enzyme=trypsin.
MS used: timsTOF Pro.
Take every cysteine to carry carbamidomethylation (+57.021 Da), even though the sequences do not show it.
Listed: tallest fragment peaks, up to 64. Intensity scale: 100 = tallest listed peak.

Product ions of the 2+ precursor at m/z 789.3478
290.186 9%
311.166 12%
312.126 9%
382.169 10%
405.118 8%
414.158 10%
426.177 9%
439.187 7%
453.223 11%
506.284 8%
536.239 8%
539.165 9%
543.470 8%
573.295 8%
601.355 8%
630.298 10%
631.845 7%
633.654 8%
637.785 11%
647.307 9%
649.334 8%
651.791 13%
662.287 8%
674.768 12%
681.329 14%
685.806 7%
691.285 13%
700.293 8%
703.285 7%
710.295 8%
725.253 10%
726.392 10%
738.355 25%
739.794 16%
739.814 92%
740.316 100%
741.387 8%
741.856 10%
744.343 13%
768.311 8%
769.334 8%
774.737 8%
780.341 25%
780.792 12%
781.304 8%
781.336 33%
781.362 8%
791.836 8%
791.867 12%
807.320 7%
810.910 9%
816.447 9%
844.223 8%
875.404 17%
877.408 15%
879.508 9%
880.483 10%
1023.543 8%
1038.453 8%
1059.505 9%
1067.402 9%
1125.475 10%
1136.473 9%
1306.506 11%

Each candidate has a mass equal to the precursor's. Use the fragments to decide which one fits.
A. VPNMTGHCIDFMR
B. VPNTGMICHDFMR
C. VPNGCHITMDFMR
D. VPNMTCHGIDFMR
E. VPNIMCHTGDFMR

VPNMTCHGIDFMR, labeled D. Tally of matched b and y ions: 6 for A, 5 for B, 5 for C, 9 for D and 5 for E.

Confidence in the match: 0.99
Fragment matches:
b3: 311.166
y3: 453.223
y5: 681.329
y11^2+: 691.285
b6: 703.285
y6: 738.355
y12^2+: 739.814
y12^2+ 13C: 740.316
precursor-H2O^2+: 780.341
y7: 875.404
b10: 1125.475
y9: 1136.473